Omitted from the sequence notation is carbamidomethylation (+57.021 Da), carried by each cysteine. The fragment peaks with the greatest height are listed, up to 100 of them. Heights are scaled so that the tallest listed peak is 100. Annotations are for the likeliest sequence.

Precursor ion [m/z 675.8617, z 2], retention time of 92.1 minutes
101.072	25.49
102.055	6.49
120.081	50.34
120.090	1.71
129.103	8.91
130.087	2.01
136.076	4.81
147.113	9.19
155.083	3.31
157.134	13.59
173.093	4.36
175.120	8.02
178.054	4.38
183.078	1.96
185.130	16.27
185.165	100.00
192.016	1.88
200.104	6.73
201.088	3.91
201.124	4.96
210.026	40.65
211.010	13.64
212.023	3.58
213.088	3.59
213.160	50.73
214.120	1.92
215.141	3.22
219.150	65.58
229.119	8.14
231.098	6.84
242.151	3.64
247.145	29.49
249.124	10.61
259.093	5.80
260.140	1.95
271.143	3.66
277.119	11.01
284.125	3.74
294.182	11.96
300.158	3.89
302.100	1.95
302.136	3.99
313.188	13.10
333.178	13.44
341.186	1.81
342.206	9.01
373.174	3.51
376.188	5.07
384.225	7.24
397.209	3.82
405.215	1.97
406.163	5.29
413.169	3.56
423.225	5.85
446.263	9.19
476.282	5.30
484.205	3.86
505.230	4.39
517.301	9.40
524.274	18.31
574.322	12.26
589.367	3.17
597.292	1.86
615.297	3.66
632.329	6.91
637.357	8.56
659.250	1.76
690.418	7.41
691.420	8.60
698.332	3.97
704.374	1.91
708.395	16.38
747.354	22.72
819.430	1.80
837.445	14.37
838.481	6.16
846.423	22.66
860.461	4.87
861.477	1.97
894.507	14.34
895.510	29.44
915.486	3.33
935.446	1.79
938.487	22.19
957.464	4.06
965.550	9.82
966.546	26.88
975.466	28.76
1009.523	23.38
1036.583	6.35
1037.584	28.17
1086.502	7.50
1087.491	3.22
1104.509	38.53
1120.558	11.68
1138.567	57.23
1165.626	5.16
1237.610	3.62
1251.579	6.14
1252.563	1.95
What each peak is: 147.113 = y1, 294.182 = y2, 423.225 = y3, 524.274 = y4, 637.357 = y5, 708.395 = y6, 837.445 = y7, 938.487 = y8, 1009.523 = y9, 1138.567 = y10, 213.160 = b2, 342.206 = b3, 129.103 = y1-H2O, 130.087 = y1-NH3, 405.215 = y3-H2O, 819.430 = y7-H2O, 1120.558 = y10-H2O, 185.165 = a2, 284.125 = internal-EAT-H2O, 300.158 = internal-VEA, 302.136 = internal-EAT, 373.174 = internal-ATEA, 102.055 = immonium E, 120.081 = immonium F
Candidate peptides:
1. LVEATEALTEFK (0.99)
Modifications: none; Precursor mass error: +0.7 ppm; Matched intensity: 38%; Backbone bonds with an ion: 10 of 11; Observed mass: 1349.709 Da; Residues the ladder does not order: L1-V2
Likely interfering peptide: VFEEVDDALGEK/2 at m/z 675.83, with 247.145 = b2, 333.178 = y3, 376.188 = b3, 446.263 = y4, 505.230 = b4, 517.301 = y5, 632.329 = y6, 747.354 = y7, 846.423 = y8, 975.466 = y9, 1104.509 = y10, 1251.579 = y11

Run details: Digested with trypsin. The mass spectrometer used for acquisition was Q Exactive.